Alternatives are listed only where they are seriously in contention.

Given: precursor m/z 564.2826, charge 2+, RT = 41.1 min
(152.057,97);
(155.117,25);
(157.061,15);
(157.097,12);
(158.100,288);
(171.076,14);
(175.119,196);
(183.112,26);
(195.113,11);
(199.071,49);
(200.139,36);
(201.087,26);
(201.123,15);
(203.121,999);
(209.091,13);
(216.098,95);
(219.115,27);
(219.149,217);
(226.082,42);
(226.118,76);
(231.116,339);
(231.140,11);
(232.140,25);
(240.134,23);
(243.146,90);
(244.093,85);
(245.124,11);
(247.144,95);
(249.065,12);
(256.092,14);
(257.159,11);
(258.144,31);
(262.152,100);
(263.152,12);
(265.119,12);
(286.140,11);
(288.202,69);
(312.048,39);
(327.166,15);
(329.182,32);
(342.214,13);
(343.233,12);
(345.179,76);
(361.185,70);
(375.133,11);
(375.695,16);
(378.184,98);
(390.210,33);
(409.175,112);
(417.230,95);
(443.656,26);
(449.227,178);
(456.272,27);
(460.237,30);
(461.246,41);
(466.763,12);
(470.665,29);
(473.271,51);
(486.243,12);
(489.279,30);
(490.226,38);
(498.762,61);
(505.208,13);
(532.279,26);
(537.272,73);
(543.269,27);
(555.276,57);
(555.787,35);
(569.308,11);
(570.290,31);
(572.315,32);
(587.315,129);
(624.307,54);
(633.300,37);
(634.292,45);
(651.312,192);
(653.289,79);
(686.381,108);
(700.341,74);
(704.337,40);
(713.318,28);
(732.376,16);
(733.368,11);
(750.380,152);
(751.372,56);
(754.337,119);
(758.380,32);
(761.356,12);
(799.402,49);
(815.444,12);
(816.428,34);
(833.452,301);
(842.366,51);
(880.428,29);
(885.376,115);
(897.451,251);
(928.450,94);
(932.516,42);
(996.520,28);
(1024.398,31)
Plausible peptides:
1. MVFVNKM[+15.9949]DK (0.99)
Modified residues: oxidation on M7
Precursor error: -0.7 ppm
Intensity explained: 53%
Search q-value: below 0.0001
Source protein: Elongation factor G (fusA, Q5LMR4)
Residues: 142-150
Species: Ruegeria pomeroyi
Marked peaks: 409.175 (y3) | 537.272 (y4) | 651.312 (y5) | 750.380 (y6) | 375.695 (y6^2) | 897.451 (y7) | 449.227 (y7^2) | 996.520 (y8) | 498.762 (y8^2) | 231.116 (b2) | 378.184 (b3) | 345.179 (y3-64) | 473.271 (y4-64) | 587.315 (y5-64) | 633.300 (y5-18) | 634.292 (y5-17) | 686.381 (y6-64) | 732.376 (y6-18) | 833.452 (y7-64) | 880.428 (y7-17) | 417.230 (y7-64^2) | 932.516 (y8-64) | 466.763 (y8-64^2) | 203.121 (a2) | 532.279 (precursor-64^2) | 555.276 (precursor-18^2) | 342.214 (int. VNK) | 361.185 (int. FVN) | 489.279 (int. FVNK) | 505.208 (int. NKM[+15.9949]D)

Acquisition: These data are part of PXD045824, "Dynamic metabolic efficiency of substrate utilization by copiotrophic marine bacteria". The study covers Alteromonas macleodii and Ruegeria pomeroyi DSS-3. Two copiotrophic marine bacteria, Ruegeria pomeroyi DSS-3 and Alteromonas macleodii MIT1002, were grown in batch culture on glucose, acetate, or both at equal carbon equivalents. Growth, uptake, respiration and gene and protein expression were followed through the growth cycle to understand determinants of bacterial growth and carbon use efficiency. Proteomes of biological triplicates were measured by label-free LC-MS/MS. Recorded for this sample: strain: DSS-3; material: cells; medium: glucose + acetate. Protease: trypsin. Measurements were performed with Orbitrap Fusion as the instrument.